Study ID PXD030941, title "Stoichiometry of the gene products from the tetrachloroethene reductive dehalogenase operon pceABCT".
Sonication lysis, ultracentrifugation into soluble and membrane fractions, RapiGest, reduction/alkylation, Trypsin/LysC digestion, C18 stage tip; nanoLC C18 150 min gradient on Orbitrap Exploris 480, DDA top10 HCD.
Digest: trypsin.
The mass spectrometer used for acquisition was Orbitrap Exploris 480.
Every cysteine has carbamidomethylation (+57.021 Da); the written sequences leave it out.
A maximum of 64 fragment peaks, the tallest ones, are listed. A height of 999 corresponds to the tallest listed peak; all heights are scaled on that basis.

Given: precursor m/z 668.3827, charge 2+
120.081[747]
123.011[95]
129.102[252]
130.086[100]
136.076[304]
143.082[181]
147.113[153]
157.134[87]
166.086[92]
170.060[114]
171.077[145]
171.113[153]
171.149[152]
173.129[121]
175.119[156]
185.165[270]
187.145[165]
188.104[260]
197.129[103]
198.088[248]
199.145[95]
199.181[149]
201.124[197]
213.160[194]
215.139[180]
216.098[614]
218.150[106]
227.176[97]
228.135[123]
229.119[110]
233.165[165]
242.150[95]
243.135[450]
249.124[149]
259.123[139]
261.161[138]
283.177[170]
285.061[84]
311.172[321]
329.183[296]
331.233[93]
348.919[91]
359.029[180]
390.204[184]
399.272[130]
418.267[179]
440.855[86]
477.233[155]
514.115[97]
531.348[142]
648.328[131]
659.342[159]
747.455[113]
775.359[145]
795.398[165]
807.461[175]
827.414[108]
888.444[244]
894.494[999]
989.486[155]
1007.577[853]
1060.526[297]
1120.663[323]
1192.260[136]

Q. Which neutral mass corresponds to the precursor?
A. M = (m/z − 1.00728) × 2 = 1334.751 Da.

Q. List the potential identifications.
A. NTIISEFLSLAK
Match confidence: secure
Runners-up: none in contention

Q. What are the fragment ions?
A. 147.113 y1; 218.150 y2; 331.233 y3; 418.267 y4; 531.348 y5; 807.461 y7; 894.494 y8; 1007.577 y9; 1120.663 y10; 216.098 b2; 329.183 b3; 129.102 y1-H2O; 130.086 y1-NH3; 201.124 y2-NH3; 198.088 b2-H2O; 311.172 b3-H2O; 188.104 a2; 187.145 internal-TI-CO; 197.129 internal-TI-H2O; 199.181 internal-II-CO; 215.139 internal-TI; 227.176 internal-II; 233.165 internal-FL-CO; 261.161 internal-FL; 390.204 internal-EFL; 477.233 internal-ISEF; 120.081 imm. F

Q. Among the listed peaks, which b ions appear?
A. b2 and b3.

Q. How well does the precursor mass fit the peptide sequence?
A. The calculated m/z is 668.3796, so the error is +4.7 ppm.

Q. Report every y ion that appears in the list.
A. y1, y2, y3, y4, y5, y7, y8, y9 and y10.